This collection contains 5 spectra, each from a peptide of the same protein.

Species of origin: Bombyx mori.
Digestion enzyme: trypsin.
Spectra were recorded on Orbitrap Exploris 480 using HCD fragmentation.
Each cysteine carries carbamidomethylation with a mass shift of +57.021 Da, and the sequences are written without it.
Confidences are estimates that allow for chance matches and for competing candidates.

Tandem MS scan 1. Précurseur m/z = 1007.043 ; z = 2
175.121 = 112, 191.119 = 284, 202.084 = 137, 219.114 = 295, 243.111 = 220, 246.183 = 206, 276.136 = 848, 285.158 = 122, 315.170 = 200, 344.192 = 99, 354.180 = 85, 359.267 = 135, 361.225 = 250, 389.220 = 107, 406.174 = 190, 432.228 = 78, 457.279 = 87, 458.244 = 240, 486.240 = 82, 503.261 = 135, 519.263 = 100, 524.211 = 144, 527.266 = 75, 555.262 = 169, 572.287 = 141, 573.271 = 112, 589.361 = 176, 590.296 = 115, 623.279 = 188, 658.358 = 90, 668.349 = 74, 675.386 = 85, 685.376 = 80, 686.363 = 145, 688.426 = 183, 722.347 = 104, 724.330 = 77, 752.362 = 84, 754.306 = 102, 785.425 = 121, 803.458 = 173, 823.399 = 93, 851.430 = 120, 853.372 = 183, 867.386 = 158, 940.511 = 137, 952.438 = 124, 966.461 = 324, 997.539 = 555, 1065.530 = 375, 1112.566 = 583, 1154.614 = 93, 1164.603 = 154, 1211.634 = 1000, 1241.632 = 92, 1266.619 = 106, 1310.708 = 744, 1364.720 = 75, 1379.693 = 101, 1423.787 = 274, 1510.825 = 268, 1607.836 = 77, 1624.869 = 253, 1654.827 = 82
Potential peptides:
* AFGLNSLVVDGHDVTELVK (99%)
Fragment assignments:
175.121 = 112 "?", 191.119 = 284 "a2", 202.084 = 137 "int NS", 219.114 = 295 "b2", 243.111 = 220 "?", 246.183 = 206 "y2", 276.136 = 848 "b3", 285.158 = 122 "int GLN", 315.170 = 200 "int LNS", 344.192 = 99 "?", 354.180 = 85 "?", 359.267 = 135 "y3", 361.225 = 250 "a4", 389.220 = 107 "b4", 406.174 = 190 "?", 432.228 = 78 "int FGLN", 457.279 = 87 "?", 458.244 = 240 "?", 486.240 = 82 "b5-NH3", 503.261 = 135 "b5", 519.263 = 100 "?", 524.211 = 144 "?", 527.266 = 75 "?", 555.262 = 169 "?", 572.287 = 141 "b6-H2O", 573.271 = 112 "b6-NH3", 589.361 = 176 "y5", 590.296 = 115 "b6", 623.279 = 188 "?", 658.358 = 90 "?", 668.349 = 74 "?", 675.386 = 85 "?", 685.376 = 80 "b7-H2O", 686.363 = 145 "b7-NH3", 688.426 = 183 "y6", 722.347 = 104 "?", 724.330 = 77 "?", 752.362 = 84 "?", 754.306 = 102 "?", 785.425 = 121 "b8-NH3", 803.458 = 173 "y7", 823.399 = 93 "?", 851.430 = 120 "?", 853.372 = 183 "?", 867.386 = 158 "?", 940.511 = 137 "y8", 952.438 = 124 "?", 966.461 = 324 "?", 997.539 = 555 "y9", 1065.530 = 375 "?", 1112.566 = 583 "y10", 1154.614 = 93 "?", 1164.603 = 154 "?", 1211.634 = 1000 "y11", 1241.632 = 92 "?", 1266.619 = 106 "?", 1310.708 = 744 "y12", 1364.720 = 75 "?", 1379.693 = 101 "?", 1423.787 = 274 "y13", 1510.825 = 268 "y14", 1607.836 = 77 "y15-NH3", 1624.869 = 253 "y15", 1654.827 = 82 "b16"

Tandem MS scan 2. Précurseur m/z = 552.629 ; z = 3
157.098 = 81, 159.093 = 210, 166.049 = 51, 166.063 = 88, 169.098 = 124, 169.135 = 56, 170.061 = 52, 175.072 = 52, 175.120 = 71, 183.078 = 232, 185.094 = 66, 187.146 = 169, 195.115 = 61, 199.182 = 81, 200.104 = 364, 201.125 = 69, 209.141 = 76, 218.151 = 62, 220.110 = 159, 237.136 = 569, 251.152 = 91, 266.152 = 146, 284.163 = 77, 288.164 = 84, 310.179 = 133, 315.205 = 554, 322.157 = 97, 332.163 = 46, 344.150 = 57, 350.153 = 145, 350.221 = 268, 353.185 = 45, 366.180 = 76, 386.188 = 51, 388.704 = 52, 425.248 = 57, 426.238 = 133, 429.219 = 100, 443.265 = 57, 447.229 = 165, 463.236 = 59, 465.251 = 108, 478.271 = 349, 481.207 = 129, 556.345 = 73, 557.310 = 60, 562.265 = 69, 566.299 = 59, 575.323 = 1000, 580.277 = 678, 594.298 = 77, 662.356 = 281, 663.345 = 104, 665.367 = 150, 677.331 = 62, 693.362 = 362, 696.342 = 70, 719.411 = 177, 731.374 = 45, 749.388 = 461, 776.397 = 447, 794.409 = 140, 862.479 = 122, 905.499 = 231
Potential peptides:
* VHIDDITLSSPPAYK (99%)
Fragment assignments:
157.098 = 81 "int SP-CO", 159.093 = 210 "?", 166.049 = 51 "?", 166.063 = 88 "?", 169.098 = 124 "int PA", 169.135 = 56 "?", 170.061 = 52 "?", 175.072 = 52 "int SS", 175.120 = 71 "?", 183.078 = 232 "?", 185.094 = 66 "int SP", 187.146 = 169 "?", 195.115 = 61 "int PP", 199.182 = 81 "?", 200.104 = 364 "?", 201.125 = 69 "int LS", 209.141 = 76 "a2", 218.151 = 62 "?", 220.110 = 159 "?", 237.136 = 569 "b2", 251.152 = 91 "int HI", 266.152 = 146 "int PPA", 284.163 = 77 "?", 288.164 = 84 "y5 2+", 310.179 = 133 "y2", 315.205 = 554 "?", 322.157 = 97 "?", 332.163 = 46 "int PAY", 344.150 = 57 "int IDD", 350.153 = 145 "?", 350.221 = 268 "b3", 353.185 = 45 "int SPPA", 366.180 = 76 "int HID", 386.188 = 51 "?", 388.704 = 52 "b7-H2O 2+", 425.248 = 57 "?", 426.238 = 133 "?", 429.219 = 100 "int PPAY", 443.265 = 57 "?", 447.229 = 165 "?", 463.236 = 59 "?", 465.251 = 108 "b4", 478.271 = 349 "y4", 481.207 = 129 "int HIDD", 556.345 = 73 "?", 557.310 = 60 "?", 562.265 = 69 "b5-H2O", 566.299 = 59 "?", 575.323 = 1000 "y5", 580.277 = 678 "b5", 594.298 = 77 "?", 662.356 = 281 "y6", 663.345 = 104 "?", 665.367 = 150 "a6", 677.331 = 62 "?", 693.362 = 362 "b6", 696.342 = 70 "?", 719.411 = 177 "?", 731.374 = 45 "y7-H2O", 749.388 = 461 "y7", 776.397 = 447 "b7-H2O", 794.409 = 140 "b7", 862.479 = 122 "y8", 905.499 = 231 "?"
Likely also present: AQWYLQPAK (2+), giving b2 (200.104), y2 (218.151), y3 (315.205), b3 (386.188), y4 (443.265), y6 (719.411), y7 (905.499)

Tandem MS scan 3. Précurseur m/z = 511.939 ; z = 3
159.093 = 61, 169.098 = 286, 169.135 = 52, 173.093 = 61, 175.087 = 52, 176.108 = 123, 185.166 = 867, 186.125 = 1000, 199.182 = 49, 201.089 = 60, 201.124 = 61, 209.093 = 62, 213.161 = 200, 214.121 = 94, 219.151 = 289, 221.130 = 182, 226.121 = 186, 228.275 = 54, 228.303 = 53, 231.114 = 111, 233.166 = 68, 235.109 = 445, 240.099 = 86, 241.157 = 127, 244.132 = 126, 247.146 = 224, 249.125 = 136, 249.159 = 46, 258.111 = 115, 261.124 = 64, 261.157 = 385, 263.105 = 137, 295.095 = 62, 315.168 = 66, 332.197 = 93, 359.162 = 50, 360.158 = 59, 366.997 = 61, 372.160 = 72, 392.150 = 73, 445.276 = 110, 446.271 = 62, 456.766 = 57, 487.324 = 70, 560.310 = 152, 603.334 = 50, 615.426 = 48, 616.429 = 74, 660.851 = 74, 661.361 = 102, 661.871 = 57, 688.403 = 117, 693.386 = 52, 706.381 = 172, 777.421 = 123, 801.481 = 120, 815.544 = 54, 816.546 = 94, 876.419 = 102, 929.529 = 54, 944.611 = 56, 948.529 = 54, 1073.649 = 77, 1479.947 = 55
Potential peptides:
* NVDFEQLKDIANK (99%)
Fragment assignments:
159.093 = 61 "?", 169.098 = 286 "?", 169.135 = 52 "?", 173.093 = 61 "?", 175.087 = 52 "?", 176.108 = 123 "?", 185.166 = 867 "?", 186.125 = 1000 "a2", 199.182 = 49 "?", 201.089 = 60 "?", 201.124 = 61 "?", 209.093 = 62 "?", 213.161 = 200 "?", 214.121 = 94 "b2", 219.151 = 289 "?", 221.130 = 182 "?", 226.121 = 186 "?", 228.275 = 54 "?", 228.303 = 53 "?", 231.114 = 111 "?", 233.166 = 68 "?", 235.109 = 445 "?", 240.099 = 86 "?", 241.157 = 127 "?", 244.132 = 126 "y2-NH3", 247.146 = 224 "?", 249.125 = 136 "?", 249.159 = 46 "?", 258.111 = 115 "?", 261.124 = 64 "?", 261.157 = 385 "y2", 263.105 = 137 "?", 295.095 = 62 "?", 315.168 = 66 "y3-NH3", 332.197 = 93 "y3", 359.162 = 50 "?", 360.158 = 59 "?", 366.997 = 61 "?", 372.160 = 72 "?", 392.150 = 73 "int DFE", 445.276 = 110 "y4", 446.271 = 62 "?", 456.766 = 57 "y8-NH3 2+", 487.324 = 70 "?", 560.310 = 152 "y5", 603.334 = 50 "y10 2+", 615.426 = 48 "?", 616.429 = 74 "?", 660.851 = 74 "y11 2+", 661.361 = 102 "?", 661.871 = 57 "?", 688.403 = 117 "y6", 693.386 = 52 "?", 706.381 = 172 "?", 777.421 = 123 "?", 801.481 = 120 "y7", 815.544 = 54 "?", 816.546 = 94 "?", 876.419 = 102 "?", 929.529 = 54 "y8", 944.611 = 56 "?", 948.529 = 54 "?", 1073.649 = 77 "?", 1479.947 = 55 "?"

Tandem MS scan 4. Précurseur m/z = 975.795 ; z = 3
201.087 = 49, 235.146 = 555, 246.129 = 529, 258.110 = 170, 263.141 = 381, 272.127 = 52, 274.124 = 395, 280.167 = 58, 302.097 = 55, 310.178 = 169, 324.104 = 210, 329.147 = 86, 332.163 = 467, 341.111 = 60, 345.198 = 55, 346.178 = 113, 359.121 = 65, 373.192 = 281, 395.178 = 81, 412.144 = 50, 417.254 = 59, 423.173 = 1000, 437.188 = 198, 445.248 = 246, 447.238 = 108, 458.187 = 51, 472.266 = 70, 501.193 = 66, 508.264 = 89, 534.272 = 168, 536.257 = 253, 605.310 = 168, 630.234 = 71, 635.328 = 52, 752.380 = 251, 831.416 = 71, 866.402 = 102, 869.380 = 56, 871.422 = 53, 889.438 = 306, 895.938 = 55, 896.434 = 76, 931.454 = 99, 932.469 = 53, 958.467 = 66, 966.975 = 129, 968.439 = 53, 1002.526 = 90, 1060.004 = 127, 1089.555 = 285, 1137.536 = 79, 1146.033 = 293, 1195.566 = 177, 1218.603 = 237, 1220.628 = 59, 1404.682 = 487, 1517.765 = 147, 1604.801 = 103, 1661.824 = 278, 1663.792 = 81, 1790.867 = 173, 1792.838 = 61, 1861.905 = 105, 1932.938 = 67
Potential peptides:
* VYCLVGDGEAAEGSIWESLHFASHYK (99%)
Fragment assignments:
201.087 = 49 "int EA", 235.146 = 555 "a2", 246.129 = 529 "int CL-CO", 258.110 = 170 "int GEA", 263.141 = 381 "b2", 272.127 = 52 "int VGD", 274.124 = 395 "int CL", 280.167 = 58 "?", 302.097 = 55 "?", 310.178 = 169 "y2", 324.104 = 210 "int YC", 329.147 = 86 "int VGDG", 332.163 = 467 "?", 341.111 = 60 "?", 345.198 = 55 "?", 346.178 = 113 "?", 359.121 = 65 "int GDGE", 373.192 = 281 "int CLV", 395.178 = 81 "a3", 412.144 = 50 "?", 417.254 = 59 "?", 423.173 = 1000 "b3", 437.188 = 198 "int YCL", 445.248 = 246 "?", 447.238 = 108 "y3", 458.187 = 51 "?", 472.266 = 70 "?", 501.193 = 66 "?", 508.264 = 89 "a4", 534.272 = 168 "y4", 536.257 = 253 "b4", 605.310 = 168 "y5", 630.234 = 71 "?", 635.328 = 52 "b5", 752.380 = 251 "y6", 831.416 = 71 "y14 2+", 866.402 = 102 "?", 869.380 = 56 "?", 871.422 = 53 "y7-H2O", 889.438 = 306 "y7", 895.938 = 55 "y15 2+", 896.434 = 76 "y15 2+ isotope", 931.454 = 99 "y16 2+", 932.469 = 53 "?", 958.467 = 66 "y17-NH3 2+", 966.975 = 129 "y17 2+", 968.439 = 53 "?", 1002.526 = 90 "y8", 1060.004 = 127 "y19 2+", 1089.555 = 285 "y9", 1137.536 = 79 "?", 1146.033 = 293 "y21 2+", 1195.566 = 177 "y22 2+", 1218.603 = 237 "y10", 1220.628 = 59 "?", 1404.682 = 487 "y11", 1517.765 = 147 "y12", 1604.801 = 103 "y13", 1661.824 = 278 "y14", 1663.792 = 81 "?", 1790.867 = 173 "y15", 1792.838 = 61 "?", 1861.905 = 105 "y16", 1932.938 = 67 "y17"

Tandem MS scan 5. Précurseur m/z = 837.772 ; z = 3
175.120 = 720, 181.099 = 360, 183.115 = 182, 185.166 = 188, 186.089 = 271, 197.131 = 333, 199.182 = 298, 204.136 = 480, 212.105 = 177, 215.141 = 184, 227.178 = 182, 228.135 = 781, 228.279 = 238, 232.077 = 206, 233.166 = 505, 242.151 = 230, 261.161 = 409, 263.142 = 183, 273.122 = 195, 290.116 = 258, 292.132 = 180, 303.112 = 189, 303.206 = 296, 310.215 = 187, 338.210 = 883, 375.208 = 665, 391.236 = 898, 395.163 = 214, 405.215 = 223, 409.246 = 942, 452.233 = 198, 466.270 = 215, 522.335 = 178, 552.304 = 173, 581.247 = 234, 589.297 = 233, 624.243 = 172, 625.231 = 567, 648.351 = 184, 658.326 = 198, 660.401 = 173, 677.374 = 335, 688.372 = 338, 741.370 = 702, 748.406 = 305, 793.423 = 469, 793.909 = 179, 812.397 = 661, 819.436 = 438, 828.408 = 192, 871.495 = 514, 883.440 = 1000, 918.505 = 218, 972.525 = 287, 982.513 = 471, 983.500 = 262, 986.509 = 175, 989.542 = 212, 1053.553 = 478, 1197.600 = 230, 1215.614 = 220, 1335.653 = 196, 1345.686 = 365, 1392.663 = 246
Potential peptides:
* LNFVDVGTGSLGQGLAVAAGM(+15.99)AYVGK (99%)
Fragment assignments:
175.120 = 720 "?", 181.099 = 360 "?", 183.115 = 182 "?", 185.166 = 188 "?", 186.089 = 271 "?", 197.131 = 333 "?", 199.182 = 298 "?", 204.136 = 480 "y2", 212.105 = 177 "?", 215.141 = 184 "?", 227.178 = 182 "?", 228.135 = 781 "b2", 228.279 = 238 "?", 232.077 = 206 "?", 233.166 = 505 "?", 242.151 = 230 "int GLA", 261.161 = 409 "?", 263.142 = 183 "?", 273.122 = 195 "?", 290.116 = 258 "?", 292.132 = 180 "?", 303.112 = 189 "?", 303.206 = 296 "y3", 310.215 = 187 "?", 338.210 = 883 "?", 375.208 = 665 "b3", 391.236 = 898 "?", 395.163 = 214 "?", 405.215 = 223 "?", 409.246 = 942 "?", 452.233 = 198 "?", 466.270 = 215 "y4", 522.335 = 178 "?", 552.304 = 173 "?", 581.247 = 234 "?", 589.297 = 233 "b5", 624.243 = 172 "?", 625.231 = 567 "?", 648.351 = 184 "?", 658.326 = 198 "?", 660.401 = 173 "?", 677.374 = 335 "?", 688.372 = 338 "b6", 741.370 = 702 "y7", 748.406 = 305 "y8-CH4SO", 793.423 = 469 "?", 793.909 = 179 "?", 812.397 = 661 "y8", 819.436 = 438 "?", 828.408 = 192 "?", 871.495 = 514 "?", 883.440 = 1000 "y9", 918.505 = 218 "?", 972.525 = 287 "?", 982.513 = 471 "y10", 983.500 = 262 "?", 986.509 = 175 "?", 989.542 = 212 "?", 1053.553 = 478 "y11", 1197.600 = 230 "?", 1215.614 = 220 "?", 1335.653 = 196 "?", 1345.686 = 365 "b14", 1392.663 = 246 "?"

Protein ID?
transketolase (692848, Q2F645).

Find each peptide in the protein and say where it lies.
NVDFEQLKDIANK (6-18), LNFVDVGTGSLGQGLAVAAGMAYVGK (112-137), VYCLVGDGEAAEGSIWESLHFASHYK (146-171), AFGLNSLVVDGHDVTELVK (205-223), VHIDDITLSSPPAYK (296-310).

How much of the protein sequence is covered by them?
A total of 99 of 622 residues (16%).